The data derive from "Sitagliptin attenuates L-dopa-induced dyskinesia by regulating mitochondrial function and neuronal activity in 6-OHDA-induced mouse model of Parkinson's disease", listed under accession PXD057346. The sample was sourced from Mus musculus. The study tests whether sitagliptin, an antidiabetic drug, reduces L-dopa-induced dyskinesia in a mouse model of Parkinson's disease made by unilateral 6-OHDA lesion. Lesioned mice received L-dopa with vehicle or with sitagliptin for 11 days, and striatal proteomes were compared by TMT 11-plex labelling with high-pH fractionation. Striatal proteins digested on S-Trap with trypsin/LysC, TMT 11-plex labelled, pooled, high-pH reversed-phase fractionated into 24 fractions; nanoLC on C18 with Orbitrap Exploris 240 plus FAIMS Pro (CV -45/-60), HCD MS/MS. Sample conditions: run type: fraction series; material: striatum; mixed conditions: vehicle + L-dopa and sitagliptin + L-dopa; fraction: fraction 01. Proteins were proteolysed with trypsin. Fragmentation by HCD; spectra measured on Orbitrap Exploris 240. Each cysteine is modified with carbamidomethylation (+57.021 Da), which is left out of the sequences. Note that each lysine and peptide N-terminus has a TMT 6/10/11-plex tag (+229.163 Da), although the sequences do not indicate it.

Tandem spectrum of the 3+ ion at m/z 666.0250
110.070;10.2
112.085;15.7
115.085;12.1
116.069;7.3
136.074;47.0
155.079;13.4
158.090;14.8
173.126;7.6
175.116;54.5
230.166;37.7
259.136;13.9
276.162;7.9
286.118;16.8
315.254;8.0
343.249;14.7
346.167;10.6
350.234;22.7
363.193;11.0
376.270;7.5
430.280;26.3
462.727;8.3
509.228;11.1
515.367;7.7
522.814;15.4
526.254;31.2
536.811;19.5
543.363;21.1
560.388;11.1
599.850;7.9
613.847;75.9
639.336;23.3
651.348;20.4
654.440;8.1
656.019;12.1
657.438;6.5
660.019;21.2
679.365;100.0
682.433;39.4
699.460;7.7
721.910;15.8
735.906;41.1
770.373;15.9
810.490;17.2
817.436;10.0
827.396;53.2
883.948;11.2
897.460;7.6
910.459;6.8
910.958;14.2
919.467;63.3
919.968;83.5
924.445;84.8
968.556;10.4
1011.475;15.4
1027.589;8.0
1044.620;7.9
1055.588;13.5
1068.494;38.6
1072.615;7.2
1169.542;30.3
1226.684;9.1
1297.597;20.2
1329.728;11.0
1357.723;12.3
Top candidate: LSLRQTGSPGMIYSTR
Est. probability: 0.99
Elemental formula: C83[13C]4H147N24[15N]O26S
Theoretical neutral mass: 1995.0774 Da
Explained intensity: 76%
Bonds covered: 15 of 15
From protein: Voltage-gated potassium channel subunit beta-2 (Kcnab2, P62482)
Protein positions: 13-28
Protein's organism: Mus musculus
Residues whose order the peaks leave open: none
Peak identities: y1+ at 175.116 | y2+ at 276.162 | y3+ at 363.193 | y4+ at 526.254 | y5+ at 639.336 | y6+ at 770.373 | y7+ at 827.396 | y8+ at 924.445 | y8++ at 462.727 | y9+ at 1011.475 | y10+ at 1068.494 | y11+ at 1169.542 | y12+ at 1297.597 | b1+ at 343.249 | b2+ at 430.280 | b3+ at 543.363 | b4+ at 699.460 | b4++ at 350.234 | b8+ at 1072.615 | b8++ at 536.811 | b10+ at 1226.684 | b10++ at 613.847 | b11+ at 1357.723 | b11++ at 679.365 | b12++ at 735.906 | b13++ at 817.436 | y1-NH3+ at 158.090 | y2-NH3+ at 259.136 | y3-NH3+ at 346.167 | y4-NH3+ at 509.228 | b4-NH3+ at 682.433 | b5-NH3+ at 810.490 | b7-NH3+ at 968.556 | b8-NH3+ at 1055.588 | a1+ at 315.254 | a3+ at 515.367 | a8+ at 1044.620 | a11+ at 1329.728 | precursor-H2O+++ at 660.019 | PG internal at 155.079 | PGM internal at 286.118 | immonium R-NH3 at 112.085 | immonium Y at 136.074 | tag ion at 230.166